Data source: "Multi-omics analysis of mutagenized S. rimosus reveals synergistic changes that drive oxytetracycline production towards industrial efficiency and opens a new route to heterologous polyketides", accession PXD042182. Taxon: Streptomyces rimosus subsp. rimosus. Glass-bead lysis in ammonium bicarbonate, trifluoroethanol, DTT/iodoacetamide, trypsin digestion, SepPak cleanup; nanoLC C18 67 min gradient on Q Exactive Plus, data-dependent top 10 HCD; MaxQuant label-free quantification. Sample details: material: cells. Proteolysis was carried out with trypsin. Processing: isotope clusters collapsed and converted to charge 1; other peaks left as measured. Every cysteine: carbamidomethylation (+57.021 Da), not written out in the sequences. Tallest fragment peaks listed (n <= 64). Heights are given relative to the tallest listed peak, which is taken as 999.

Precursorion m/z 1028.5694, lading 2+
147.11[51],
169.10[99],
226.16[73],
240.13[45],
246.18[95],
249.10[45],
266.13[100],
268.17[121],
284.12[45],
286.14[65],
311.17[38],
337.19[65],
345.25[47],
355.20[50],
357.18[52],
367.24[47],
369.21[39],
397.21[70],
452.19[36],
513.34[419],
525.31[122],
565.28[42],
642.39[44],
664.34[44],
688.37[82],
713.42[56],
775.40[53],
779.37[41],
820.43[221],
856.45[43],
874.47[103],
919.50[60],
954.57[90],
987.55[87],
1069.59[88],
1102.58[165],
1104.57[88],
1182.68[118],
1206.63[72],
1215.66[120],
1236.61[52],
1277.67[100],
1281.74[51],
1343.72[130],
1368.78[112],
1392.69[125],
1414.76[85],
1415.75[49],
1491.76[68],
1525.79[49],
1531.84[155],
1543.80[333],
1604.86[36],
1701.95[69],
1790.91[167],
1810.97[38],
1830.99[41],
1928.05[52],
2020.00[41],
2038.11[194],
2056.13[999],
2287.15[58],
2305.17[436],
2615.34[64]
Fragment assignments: {"147.11": "y1 +K", "246.18": "y2 +V", "345.25": "y3 +V", "513.34": "y5 +PA", "642.39": "y6 +E", "713.42": "y7 +A", "954.57": "y9 +LQ", "1069.59": "y10 +D", "1182.68": "y11 +I", "1281.74": "y12 +V", "1368.78": "y13 +S", "1531.84": "y14 +Y", "1701.95": "y16 +GI", "1830.99": "y17 +E", "1928.05": "y18 +P", "226.16": "b2 +KP", "355.20": "b3 +E", "525.31": "b5 +GI", "688.37": "b6 +Y", "775.40": "b7 +S", "874.47": "b8 +V", "987.55": "b9 +I", "1102.58": "b10 +D", "1215.66": "b11 +L", "1343.72": "b12 +Q", "1414.76": "b13 +A", "1543.80": "b14 +E", "856.45": "b16^2 +PA", "1810.97": "b17 +V", "337.19": "b3-H2O", "1525.79": "b14-H2O", "2056.13": "precursor", "169.10": "internal PA", "268.17": "internal PAV", "284.12": "internal PEG", "357.18": "internal DLQ", "367.24": "internal PAVV", "397.21": "internal PEGI"}
Likeliest peptide: KPEGIYSVIDLQAEPAVVK [0.99]
Molecular formula: C94H154N22O29 | Error: -0.5 ppm | Bond coverage: 16 of 18 | Protein: Small ribosomal subunit protein bS6 (rpsF, A0ABY3Z2J7) | Neutral mass: 2055.124 Da